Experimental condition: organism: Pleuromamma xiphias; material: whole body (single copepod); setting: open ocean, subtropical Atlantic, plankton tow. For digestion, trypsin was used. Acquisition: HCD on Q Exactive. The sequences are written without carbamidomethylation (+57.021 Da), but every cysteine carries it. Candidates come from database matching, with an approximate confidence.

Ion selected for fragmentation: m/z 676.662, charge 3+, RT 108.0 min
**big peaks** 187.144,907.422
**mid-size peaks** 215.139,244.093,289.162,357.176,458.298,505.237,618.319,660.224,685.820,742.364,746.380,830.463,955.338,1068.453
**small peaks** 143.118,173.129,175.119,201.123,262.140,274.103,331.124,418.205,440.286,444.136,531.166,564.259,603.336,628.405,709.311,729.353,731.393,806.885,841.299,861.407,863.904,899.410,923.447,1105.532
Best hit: TLSNEIKDIMDQISEGGR, carrying a sodium ion in place of a proton (+21.982 Da) at an undetermined site (prob. 90%)
Neutral mass: 2026.964 Da
Annotation: 175.12 -> y1 | 289.16 -> y3 | 418.21 -> y4 | 505.24 -> y5 | 618.32 -> y6 | 746.38 -> y7 | 861.41 -> y8 | 1105.53 -> y10 | 685.82 -> y12 2+ | 742.36 -> y13 2+ | 806.89 -> y14 2+ | 863.90 -> y15 2+ | 907.42 -> y16 2+ | 215.14 -> b2 | 923.45 -> b8 | 729.35 -> y7-NH3 | 187.14 -> a2 | 173.13 -> LS-CO internal | 201.12 -> LS internal | 244.09 -> NE internal | 274.10 -> SEG internal | 331.12 -> SNE internal | 357.18 -> NEI internal